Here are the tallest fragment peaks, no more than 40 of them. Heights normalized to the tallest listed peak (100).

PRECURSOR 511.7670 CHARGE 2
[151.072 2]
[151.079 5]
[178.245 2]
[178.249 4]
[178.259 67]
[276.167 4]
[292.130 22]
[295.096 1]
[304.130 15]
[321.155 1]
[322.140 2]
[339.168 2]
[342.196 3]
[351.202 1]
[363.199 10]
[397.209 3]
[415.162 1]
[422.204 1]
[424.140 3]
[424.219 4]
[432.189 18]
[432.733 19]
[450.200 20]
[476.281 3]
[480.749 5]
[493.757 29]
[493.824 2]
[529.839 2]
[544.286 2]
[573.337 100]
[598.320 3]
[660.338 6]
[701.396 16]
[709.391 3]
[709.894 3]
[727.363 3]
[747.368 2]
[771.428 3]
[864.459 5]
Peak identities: 573.337 -> y5+ | 292.130 -> int. YQ | 450.200 -> b4+ | 432.733 -> y7++ | 432.189 -> b4-H2O+ | 701.396 -> y6+ | 304.130 -> b3-H2O+ | 363.199 -> y3+ | 660.338 -> b6+ | 864.459 -> y7+ | 276.167 -> y2+ | 424.219 -> y7-NH3++ | 476.281 -> y4+ | 342.196 -> y6-H2O++ | 322.140 -> b3+ | 747.368 -> b7+ | 351.202 -> y6++ | 422.204 -> a4+
Candidate: GTYQPLSTR
Estimated confidence: secure, 99%
Close rivals: none
Modified residues: none
Elemental formula: C44H71N13O15
Monoisotopic mass: 1021.5193 Da
Mass error: +0.2 ppm
Matched intensity: 63%
Bonds covered: 6 of 8
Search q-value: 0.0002
Protein: WD repeat-containing protein 46 (WDR46, O15213)
Position in protein: 390-398
Observed mass: 1021.519 Da

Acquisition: In terms of species, the sample is from Homo sapiens. Conditions of this sample: material: brain tumor tissue; clinical group: medulloblastoma; extract: HLA class I immunoprecipitation (W6/32). A protease was not used on the sample before the peptides were measured. The fragmentation method was CID, and the measurements were made on Orbitrap Fusion Lumos.